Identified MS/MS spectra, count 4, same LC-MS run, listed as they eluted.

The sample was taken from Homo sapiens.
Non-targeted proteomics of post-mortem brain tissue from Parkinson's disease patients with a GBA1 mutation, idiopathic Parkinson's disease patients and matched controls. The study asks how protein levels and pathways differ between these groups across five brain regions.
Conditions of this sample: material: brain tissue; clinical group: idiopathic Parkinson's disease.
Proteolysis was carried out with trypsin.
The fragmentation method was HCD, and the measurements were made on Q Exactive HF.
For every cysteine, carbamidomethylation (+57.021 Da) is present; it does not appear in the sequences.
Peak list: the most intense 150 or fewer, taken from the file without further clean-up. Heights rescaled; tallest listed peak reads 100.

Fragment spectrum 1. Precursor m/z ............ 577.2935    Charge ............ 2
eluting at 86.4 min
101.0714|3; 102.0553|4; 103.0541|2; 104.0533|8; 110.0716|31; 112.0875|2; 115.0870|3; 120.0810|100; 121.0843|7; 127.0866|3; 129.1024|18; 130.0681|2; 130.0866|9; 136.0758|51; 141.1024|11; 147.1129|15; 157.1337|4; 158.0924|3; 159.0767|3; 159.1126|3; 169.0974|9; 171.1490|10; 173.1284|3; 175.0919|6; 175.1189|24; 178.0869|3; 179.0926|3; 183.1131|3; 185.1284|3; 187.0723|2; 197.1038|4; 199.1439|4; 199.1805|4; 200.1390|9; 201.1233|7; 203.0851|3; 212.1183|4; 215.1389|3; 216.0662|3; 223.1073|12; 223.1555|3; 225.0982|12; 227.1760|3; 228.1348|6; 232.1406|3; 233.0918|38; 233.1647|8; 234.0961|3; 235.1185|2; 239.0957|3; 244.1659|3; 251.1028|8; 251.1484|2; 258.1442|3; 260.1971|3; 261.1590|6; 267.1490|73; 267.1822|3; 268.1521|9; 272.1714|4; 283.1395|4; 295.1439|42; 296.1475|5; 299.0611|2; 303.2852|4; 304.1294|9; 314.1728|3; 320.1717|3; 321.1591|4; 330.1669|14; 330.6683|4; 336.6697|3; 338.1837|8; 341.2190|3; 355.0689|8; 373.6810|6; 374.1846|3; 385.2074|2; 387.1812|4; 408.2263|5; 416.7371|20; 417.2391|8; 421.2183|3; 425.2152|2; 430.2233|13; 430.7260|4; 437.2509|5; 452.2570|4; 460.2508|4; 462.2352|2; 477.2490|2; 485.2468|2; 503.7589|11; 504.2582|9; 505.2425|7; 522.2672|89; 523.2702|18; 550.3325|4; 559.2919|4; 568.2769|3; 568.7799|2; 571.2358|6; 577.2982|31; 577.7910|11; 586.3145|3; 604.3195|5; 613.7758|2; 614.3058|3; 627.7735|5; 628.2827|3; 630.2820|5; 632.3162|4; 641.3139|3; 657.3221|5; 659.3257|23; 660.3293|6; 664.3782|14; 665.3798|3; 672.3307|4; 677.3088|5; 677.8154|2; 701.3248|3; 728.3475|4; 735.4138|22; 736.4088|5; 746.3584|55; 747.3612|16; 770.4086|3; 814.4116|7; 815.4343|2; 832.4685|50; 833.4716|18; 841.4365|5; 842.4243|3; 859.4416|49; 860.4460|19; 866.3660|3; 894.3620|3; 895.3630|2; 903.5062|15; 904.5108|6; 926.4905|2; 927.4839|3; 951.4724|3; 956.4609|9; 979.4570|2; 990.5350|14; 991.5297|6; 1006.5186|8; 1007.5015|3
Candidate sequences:
- FFLSHPSYR - very strong, 99%
Fragment ions: 110.0716 (imm. H), 112.0875 (imm. R-NH3), 120.0810 (imm. F), 121.0843 (imm. F M+1), 136.0758 (imm. Y), 158.0924 (y(1)-NH3), 173.1284 (internal-LS-CO), 175.1189 (y(1)), 183.1131 (internal-LS-H2O), 197.1038 (internal-SH-CO), 201.1233 (internal-LS), 225.0982 (internal-SH), 233.1647 (internal-FL-CO), 235.1185 (internal-HP), 261.1590 (internal-FL), 267.1490 (a(2)), 268.1521 (a(2) M+1), 295.1439 (b(2)), 296.1475 (b(2) M+1), 320.1717 (y(2)-H2O), 321.1591 (y(2)-NH3), 330.1669 (y(5)²⁺), 330.6683 (y(5)²⁺ M+1), 338.1837 (y(2)), 373.6810 (y(6)²⁺), 374.1846 (y(6)²⁺ M+1), 408.2263 (b(3)), 421.2183 (y(7)-H2O²⁺), 425.2152 (y(3)), 430.2233 (y(7)²⁺), 430.7260 (y(7)²⁺ M+1), 477.2490 (b(4)-H2O), 485.2468 (internal-FLSH), 503.7589 (y(8)²⁺), 504.2582 (y(4)-H2O), 505.2425 (y(4)-NH3), 522.2672 (y(4)), 523.2702 (y(4) M+1), 604.3195 (a(5)), 614.3058 (b(5)-H2O), 632.3162 (b(5)), 641.3139 (y(5)-H2O), 659.3257 (y(5)), 660.3293 (y(5) M+1), 728.3475 (y(6)-H2O), 746.3584 (y(6)), 747.3612 (y(6) M+1), 841.4365 (y(7)-H2O), 859.4416 (y(7)), 860.4460 (y(7) M+1), 1006.5186 (y(8))
Probable second peptide in the scan: YSAPANLYVR (2+, m/z 577.31): 251.1028 (b(2)), 437.2509 (y(3)), 550.3325 (y(4)), 664.3782 (y(5)), 735.4138 (y(6)), 832.4685 (y(7)), 903.5062 (y(8)), 990.5350 (y(9))

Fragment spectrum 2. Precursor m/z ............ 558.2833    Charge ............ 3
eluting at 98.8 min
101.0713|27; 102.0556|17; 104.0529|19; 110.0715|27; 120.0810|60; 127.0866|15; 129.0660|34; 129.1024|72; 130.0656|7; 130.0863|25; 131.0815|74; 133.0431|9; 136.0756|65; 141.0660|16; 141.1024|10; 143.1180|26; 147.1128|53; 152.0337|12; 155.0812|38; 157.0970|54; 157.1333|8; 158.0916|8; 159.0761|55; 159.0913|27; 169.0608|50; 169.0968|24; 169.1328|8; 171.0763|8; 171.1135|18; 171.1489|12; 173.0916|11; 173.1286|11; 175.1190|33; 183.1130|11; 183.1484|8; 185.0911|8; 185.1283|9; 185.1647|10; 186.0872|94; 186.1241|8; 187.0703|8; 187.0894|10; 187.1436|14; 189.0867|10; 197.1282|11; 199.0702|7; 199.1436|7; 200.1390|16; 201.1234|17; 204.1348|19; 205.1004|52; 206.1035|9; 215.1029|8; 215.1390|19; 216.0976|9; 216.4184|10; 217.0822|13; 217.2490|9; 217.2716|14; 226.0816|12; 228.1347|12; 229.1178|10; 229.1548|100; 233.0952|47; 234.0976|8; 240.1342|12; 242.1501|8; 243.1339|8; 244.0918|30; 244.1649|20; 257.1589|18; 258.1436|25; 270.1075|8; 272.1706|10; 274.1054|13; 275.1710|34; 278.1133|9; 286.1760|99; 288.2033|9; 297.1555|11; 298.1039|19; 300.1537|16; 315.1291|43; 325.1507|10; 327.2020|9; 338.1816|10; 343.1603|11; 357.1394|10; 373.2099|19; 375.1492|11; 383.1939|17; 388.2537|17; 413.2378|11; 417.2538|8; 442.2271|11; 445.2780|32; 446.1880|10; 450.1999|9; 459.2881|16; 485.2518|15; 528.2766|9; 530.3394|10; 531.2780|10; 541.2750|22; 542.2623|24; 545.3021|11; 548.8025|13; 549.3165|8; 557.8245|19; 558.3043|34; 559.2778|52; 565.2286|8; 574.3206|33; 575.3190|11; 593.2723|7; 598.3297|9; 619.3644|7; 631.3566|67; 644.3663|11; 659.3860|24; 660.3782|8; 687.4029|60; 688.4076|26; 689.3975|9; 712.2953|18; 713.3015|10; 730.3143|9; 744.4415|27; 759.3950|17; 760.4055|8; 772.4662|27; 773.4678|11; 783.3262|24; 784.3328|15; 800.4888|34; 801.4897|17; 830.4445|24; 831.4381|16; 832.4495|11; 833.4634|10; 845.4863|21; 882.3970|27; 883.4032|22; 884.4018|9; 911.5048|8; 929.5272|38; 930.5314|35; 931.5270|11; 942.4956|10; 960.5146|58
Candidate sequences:
- QVVDCQLADVNNIGK - strong, 90%
Fragment ions: 101.0713 (a(1)), 129.1024 (y(1)-H2O), 130.0863 (y(1)-NH3), 133.0431 (imm. C(cam)), 147.1128 (y(1)), 186.1241 (y(2)-H2O), 200.1390 (a(2)), 204.1348 (y(2)), 228.1347 (b(2)), 327.2020 (b(3)), 442.2271 (b(4)), 528.2766 (y(5)-NH3), 545.3021 (y(5)), 644.3663 (y(6)), 712.2953 (b(6)-H2O), 713.3015 (b(6)-H2O M+1), 730.3143 (b(6)), 759.3950 (y(7)), 830.4445 (y(8))

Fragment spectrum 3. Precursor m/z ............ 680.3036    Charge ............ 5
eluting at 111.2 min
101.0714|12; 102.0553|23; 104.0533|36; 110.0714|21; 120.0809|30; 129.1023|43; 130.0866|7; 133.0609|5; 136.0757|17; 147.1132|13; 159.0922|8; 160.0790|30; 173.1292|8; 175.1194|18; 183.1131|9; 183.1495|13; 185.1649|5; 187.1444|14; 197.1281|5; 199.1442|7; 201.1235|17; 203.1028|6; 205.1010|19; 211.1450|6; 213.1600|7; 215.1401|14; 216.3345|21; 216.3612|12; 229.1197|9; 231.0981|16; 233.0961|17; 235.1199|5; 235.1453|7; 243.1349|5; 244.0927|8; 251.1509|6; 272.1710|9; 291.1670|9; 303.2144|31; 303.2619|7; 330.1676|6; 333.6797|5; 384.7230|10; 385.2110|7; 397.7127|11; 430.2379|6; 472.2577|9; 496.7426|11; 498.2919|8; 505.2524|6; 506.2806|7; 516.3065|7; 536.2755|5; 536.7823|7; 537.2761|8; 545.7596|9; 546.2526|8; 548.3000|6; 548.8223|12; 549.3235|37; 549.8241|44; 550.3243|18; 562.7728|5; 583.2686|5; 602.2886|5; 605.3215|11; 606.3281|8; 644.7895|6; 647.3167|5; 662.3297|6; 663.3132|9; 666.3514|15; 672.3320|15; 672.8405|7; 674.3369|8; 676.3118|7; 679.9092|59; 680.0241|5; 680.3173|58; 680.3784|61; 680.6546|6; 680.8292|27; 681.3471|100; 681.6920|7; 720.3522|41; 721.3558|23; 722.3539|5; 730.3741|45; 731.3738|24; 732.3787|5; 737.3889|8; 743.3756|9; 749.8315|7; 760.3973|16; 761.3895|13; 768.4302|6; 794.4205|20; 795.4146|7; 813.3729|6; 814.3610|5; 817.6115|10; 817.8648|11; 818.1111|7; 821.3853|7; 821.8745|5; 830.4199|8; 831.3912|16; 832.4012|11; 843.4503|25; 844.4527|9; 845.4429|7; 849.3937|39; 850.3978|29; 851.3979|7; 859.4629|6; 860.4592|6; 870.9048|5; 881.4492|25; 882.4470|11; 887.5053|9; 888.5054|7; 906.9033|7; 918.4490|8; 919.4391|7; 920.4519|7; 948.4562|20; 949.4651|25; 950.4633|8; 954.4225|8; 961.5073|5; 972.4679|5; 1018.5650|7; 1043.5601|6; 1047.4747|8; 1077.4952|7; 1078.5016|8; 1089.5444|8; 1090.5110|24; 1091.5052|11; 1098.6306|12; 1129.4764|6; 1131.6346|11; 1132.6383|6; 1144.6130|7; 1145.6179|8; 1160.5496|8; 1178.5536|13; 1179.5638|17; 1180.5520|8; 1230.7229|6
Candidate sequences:
- MTVAHM(ox)WFDNQIHEADTTEDQSGATFDKR - strong, 90%
Fragment ions: 101.0714 (imm. Q), 102.0553 (imm. E), 104.0533 (imm. M), 110.0714 (imm. H), 120.0809 (imm. F), 159.0922 (imm. W), 175.1194 (y(1)), 205.1010 (a(2)), 233.0961 (b(2)), 303.2144 (y(2)), 333.6797 (y(5)²⁺), 397.7127 (y(7)²⁺), 496.7426 (y(9)-NH3²⁺), 505.2524 (y(9)²⁺), 562.7728 (y(10)²⁺), 737.3889 (y(6)), 794.4205 (y(7)), 814.3610 (b(13)²⁺), 881.4492 (y(8)), 882.4470 (y(8) M+1), 954.4225 (y(17)²⁺)

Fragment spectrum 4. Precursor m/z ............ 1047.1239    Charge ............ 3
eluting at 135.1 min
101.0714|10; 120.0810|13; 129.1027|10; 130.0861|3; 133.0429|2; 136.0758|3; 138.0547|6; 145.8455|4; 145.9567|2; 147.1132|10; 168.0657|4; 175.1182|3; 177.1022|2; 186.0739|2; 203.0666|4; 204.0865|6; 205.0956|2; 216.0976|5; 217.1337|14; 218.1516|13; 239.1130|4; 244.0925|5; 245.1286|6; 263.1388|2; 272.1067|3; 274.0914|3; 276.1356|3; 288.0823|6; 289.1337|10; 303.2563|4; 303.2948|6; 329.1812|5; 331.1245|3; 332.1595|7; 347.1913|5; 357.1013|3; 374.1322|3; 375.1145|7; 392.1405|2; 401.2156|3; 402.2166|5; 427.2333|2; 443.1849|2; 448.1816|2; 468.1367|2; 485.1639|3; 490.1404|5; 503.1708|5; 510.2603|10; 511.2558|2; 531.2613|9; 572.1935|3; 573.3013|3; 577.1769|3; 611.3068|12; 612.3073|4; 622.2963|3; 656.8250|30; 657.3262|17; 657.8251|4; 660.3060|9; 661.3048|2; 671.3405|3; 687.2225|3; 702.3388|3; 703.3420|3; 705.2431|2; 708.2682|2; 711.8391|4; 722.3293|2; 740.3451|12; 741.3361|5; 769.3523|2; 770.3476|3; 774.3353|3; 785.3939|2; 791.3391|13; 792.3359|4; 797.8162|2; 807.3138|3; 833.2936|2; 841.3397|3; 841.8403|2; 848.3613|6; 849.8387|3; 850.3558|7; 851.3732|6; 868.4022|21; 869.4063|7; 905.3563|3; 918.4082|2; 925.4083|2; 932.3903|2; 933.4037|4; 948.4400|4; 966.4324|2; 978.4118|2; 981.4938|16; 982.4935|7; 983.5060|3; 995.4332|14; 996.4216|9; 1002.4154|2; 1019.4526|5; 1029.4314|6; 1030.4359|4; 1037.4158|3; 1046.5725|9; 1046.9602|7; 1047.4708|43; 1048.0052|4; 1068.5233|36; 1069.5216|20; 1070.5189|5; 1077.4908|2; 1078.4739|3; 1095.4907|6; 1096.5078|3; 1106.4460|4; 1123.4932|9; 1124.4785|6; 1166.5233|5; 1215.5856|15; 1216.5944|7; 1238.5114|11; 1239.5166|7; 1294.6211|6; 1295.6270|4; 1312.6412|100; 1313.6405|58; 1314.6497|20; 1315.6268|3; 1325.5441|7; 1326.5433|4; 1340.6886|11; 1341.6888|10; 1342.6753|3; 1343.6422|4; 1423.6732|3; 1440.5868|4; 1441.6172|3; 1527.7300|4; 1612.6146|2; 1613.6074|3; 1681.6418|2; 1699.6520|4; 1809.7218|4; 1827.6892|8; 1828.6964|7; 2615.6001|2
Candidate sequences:
- CKLEEMGFQDSDGDSQPFSLQETYEAK - very strong, 99%
Fragment ions: 101.0714 (imm. Q), 120.0810 (imm. F), 129.1027 (y(1)-H2O), 130.0861 (y(1)-NH3), 133.0429 (a(1)), 136.0758 (imm. Y), 147.1132 (y(1)), 177.1022 (internal-GF-CO), 203.0666 (internal-DS), 205.0956 (internal-GF), 216.0976 (internal-SQ), 217.1337 (internal-PF-CO), 218.1516 (y(2)), 244.0925 (internal-QD), 245.1286 (internal-PF), 272.1067 (b(2)-NH3), 276.1356 (internal-FQ), 288.0823 (internal-DGD), 289.1337 (b(2)), 329.1812 (y(3)-H2O), 331.1245 (internal-QDS), 332.1595 (internal-PFS), 347.1913 (y(3)), 375.1145 (internal-DSDG), 402.2166 (b(3)), 448.1816 (internal-GFQD), 510.2603 (y(4)), 531.2613 (b(4)), 573.3013 (internal-PFSLQ), 611.3068 (y(5)), 612.3073 (y(5) M+1), 656.8250 (y(11)²⁺), 657.3262 (y(11)²⁺ M+1), 657.8251 (y(11)²⁺ M+2), 660.3060 (b(5)), 661.3048 (b(5) M+1), 711.8391 (y(12)-H2O²⁺), 722.3293 (y(6)-H2O), 740.3451 (y(6)), 791.3391 (b(6)), 792.3359 (b(6) M+1), 797.8162 (b(14)-H2O²⁺), 841.3397 (b(15)-H2O²⁺), 841.8403 (b(15)-H2O²⁺ M+1), 848.3613 (b(7)), 851.3732 (y(7)-NH3), 868.4022 (y(7)), 869.4063 (y(7) M+1), 905.3563 (b(16)-H2O²⁺), 978.4118 (b(8)-NH3), 981.4938 (y(8)), 982.4935 (y(8) M+1), 995.4332 (b(8)), 1068.5233 (y(9)), 1069.5216 (y(9) M+1), 1070.5189 (y(9) M+2), 1095.4907 (a(9)), 1106.4460 (b(9)-NH3), 1123.4932 (b(9)), 1215.5856 (y(10)), 1216.5944 (y(10) M+1), 1238.5114 (b(10)), 1239.5166 (b(10) M+1), 1294.6211 (y(11)-H2O), 1295.6270 (y(11)-H2O M+1), 1312.6412 (y(11)), 1313.6405 (y(11) M+1), 1314.6497 (y(11) M+2), 1325.5441 (b(11)), 1326.5433 (b(11) M+1), 1423.6732 (y(12)-NH3), 1440.5868 (b(12)), 1527.7300 (y(13)), 1612.6146 (b(14)), 1613.6074 (b(14) M+1), 1681.6418 (b(15)-H2O), 1699.6520 (b(15)), 1809.7218 (b(16)-H2O), 1827.6892 (b(16)), 1828.6964 (b(16) M+1)